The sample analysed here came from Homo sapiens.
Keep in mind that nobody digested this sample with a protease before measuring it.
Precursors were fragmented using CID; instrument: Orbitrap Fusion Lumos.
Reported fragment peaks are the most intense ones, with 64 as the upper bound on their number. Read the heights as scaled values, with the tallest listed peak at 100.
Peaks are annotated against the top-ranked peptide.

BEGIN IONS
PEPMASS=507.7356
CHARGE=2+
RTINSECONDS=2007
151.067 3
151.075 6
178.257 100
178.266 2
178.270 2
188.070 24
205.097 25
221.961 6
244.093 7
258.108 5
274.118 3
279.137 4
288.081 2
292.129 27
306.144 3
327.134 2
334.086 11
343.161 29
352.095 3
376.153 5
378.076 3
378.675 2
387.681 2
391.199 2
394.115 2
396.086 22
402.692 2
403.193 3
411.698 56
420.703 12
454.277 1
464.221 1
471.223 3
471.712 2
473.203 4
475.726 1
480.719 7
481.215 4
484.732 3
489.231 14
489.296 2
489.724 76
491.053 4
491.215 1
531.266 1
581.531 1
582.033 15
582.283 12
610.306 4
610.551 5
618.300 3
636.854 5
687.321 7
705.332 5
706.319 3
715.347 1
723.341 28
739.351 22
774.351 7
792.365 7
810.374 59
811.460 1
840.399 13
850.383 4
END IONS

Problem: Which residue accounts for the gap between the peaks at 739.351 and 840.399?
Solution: Observed 101.048, residue mass 101.048, matched to threonine (T).

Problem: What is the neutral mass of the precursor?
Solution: Evaluating 2 × (m/z − 1.00728) gives 1013.457 Da.

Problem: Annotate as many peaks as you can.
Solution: 205.097 [y1]; 292.129 [y2]; 391.199 [y3]; 739.351 [y6]; 840.399 [y7]; 420.703 [y7++]; 464.221 [y8++]; 723.341 [b7]; 810.374 [b8]; 274.118 [y2-H2O]; 411.698 [y7-H2O++]; 258.108 [b3-H2O]; 705.332 [b7-H2O]; 706.319 [b7-NH3]; 792.365 [b8-H2O]

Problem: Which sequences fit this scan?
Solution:
1. SSTPHNVSW [very high, 99%]

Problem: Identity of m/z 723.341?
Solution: m/z 723.341 is labelled b7, which refers to the first 7 residues (SSTPHNV), charge 1+.

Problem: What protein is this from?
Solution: Caspase-4 (CASP4, P49662), residues 305 to 313 (shared; other genes: 2).

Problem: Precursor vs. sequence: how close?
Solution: The calculated m/z equals 507.7356; accordingly, the error equals 0.0 ppm.

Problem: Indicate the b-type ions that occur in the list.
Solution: b7 and b8.